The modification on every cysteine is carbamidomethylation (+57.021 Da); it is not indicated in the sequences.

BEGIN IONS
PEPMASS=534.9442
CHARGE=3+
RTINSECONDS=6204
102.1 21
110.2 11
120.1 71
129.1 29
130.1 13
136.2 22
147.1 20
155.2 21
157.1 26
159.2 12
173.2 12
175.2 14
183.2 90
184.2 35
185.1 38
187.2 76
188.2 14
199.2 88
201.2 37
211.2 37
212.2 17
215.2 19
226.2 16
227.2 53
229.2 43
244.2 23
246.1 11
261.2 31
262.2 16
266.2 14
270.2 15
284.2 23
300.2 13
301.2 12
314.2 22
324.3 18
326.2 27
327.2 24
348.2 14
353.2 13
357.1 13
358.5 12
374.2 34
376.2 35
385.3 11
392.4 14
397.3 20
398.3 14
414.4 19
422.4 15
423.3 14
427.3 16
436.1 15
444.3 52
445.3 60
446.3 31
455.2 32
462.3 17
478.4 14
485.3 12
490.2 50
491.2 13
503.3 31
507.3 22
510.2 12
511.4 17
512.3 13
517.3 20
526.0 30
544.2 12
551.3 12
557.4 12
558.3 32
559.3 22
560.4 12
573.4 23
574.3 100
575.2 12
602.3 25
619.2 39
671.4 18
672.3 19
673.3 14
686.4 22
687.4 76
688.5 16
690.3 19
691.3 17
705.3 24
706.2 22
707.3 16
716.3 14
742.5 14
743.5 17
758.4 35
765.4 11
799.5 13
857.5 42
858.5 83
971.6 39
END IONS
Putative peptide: (+26)-TVPMFNEALAELNK (0.65)
Observed mass: 1601.811 Da
Marked peaks: 120.1 [immonium F], 129.1 [y1-18], 147.1 [y1], 199.2 [a2], 227.2 [b2], 261.2 [y2], 324.3 [b3], 374.2 [y3], 427.3 [a4], 444.3 [y8^2], 455.2 [b4], 485.3 [y4-18], 503.3 [y4], 574.3 [y5], 575.2 [y5+i], 602.3 [b5], 687.4 [y6], 688.5 [y6+i], 716.3 [b6], 758.4 [y7]

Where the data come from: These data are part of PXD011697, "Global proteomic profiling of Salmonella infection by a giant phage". The sample was obtained from Salmonella phage SPN3US. Conditions of this sample: material: cells; medium: M9CA medium with glucose. Protein cleavage by trypsin. Instrument = Orbitrap Fusion Lumos. Low-resolution MS/MS; allow 0.5 m/z on fragment masses.